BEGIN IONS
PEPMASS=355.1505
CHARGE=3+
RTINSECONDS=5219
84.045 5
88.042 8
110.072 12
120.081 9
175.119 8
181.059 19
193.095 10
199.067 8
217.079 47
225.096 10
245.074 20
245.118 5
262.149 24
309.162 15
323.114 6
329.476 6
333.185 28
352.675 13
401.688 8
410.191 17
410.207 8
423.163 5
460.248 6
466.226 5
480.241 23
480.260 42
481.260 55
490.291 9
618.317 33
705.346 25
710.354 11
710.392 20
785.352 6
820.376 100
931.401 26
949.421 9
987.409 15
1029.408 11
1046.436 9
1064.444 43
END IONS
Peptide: DEDSHFASR [0.99]
PTMs: none
Monoisotopic mass: 1062.4367 Da
Mass error: -6.6 ppm
Intensity explained: 36%
Cleavages seen: 7 of 8
Taxon: Helicobacter pylori
Order taken from the database: D1-E2
Ion assignments: 217.079 (a2); 480.260 (y4); 333.185 (y3); 931.401 (y8-NH3); 262.149 (y2); 245.074 (b2); 410.191 (y7²⁺); 309.162 (y5²⁺); 352.675 (y6²⁺); 110.072 (immonium H); 120.081 (immonium F); 175.119 (y1); 84.045 (immonium E-H2O)

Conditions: Sample details: organism: Helicobacter pylori. The proteins had been digested by trypsin.